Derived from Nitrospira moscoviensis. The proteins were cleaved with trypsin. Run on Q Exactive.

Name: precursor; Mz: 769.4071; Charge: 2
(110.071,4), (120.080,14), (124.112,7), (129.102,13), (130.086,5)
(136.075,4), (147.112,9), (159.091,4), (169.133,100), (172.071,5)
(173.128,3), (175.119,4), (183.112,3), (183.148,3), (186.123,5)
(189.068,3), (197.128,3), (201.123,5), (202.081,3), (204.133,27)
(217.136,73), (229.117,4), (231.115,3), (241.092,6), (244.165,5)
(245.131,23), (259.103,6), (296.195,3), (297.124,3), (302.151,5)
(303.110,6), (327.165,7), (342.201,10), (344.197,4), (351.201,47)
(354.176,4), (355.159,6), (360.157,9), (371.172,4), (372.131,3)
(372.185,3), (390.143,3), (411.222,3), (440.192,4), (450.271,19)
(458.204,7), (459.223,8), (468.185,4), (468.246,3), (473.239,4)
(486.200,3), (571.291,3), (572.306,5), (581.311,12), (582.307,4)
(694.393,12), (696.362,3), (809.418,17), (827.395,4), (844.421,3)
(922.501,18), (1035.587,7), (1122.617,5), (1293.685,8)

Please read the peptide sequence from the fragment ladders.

With a charge of 2+, the precursor at m/z 769.4071 amounts to 1536.800 Da as a neutral molecule.

We read the y series from the C-terminus, starting from water plus a proton (19.018):
y1 147.112: +128.094 = K
y2 204.133: +57.021 = G
y3 351.201: +147.068 = F
y4 450.271: +99.070 = V
y5 581.311: +131.040 = M
y6 694.393: +113.082 = L/I
y7 809.418: +115.025 = D
y8 922.501: +113.083 = L/I
y9 1035.587: +113.086 = L/I
y10 1122.617: +87.030 = S
y12 1293.685: +171.068 = a gap (could be G + N, in either order)
Beyond the last y ion, up to the whole peptide (MH+): 244.12 = a gap (could be F + P, or L/I + M, in either order)

For the b series, read from the N-terminus and start from a proton (1.007):
b2 245.131: +244.124 = a gap (could be F + P, or L/I + M, in either order)
b3 302.151: +57.020 = G
b 844.421: +542.270 = unidentified residues

The complement of y 1122.617 lies 114.05 from b 302.151: N

The steps fix [244.124 Da]GNSLLDLMVFGK, where a mass stands for residues that they leave open. Leu and Ile weigh the same, so both are written L.

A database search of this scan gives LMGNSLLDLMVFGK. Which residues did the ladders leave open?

244.124 = LM (calculated 244.125)
The peptide's calculated mass is 1536.804 Da.

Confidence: 99%
Peak annotations: 120.080 is imm(F); 129.102 is y1-H2O; 130.086 is y1-NH3; 147.112 is y1; 172.071 is internal-GN; 173.128 is internal-SL-CO; 183.112 is internal-SL-H2O; 186.123 is y2-H2O; 189.068 is internal-MG; 201.123 is internal-SL; 202.081 is internal-NS; 204.133 is y2; 217.136 is a2; 229.117 is internal-LD; 231.115 is internal-MV; 241.092 is internal-GNS-H2O; 245.131 is b2; 259.103 is internal-GNS; 302.151 is b3; 303.110 is internal-MGN; 342.201 is internal-LLD; 344.197 is internal-LMV; 351.201 is y3; 360.157 is internal-DLM; 372.185 is internal-GNSL; 390.143 is internal-MGNS; 450.271 is y4; 459.223 is internal-DLMV; 473.239 is internal-LDLM; 486.200 is b5-NH3; 581.311 is y5; 694.393 is y6; 809.418 is y7; 827.395 is b8-NH3; 844.421 is b8; 922.501 is y8; 1035.587 is y9; 1122.617 is y10; 1293.685 is y12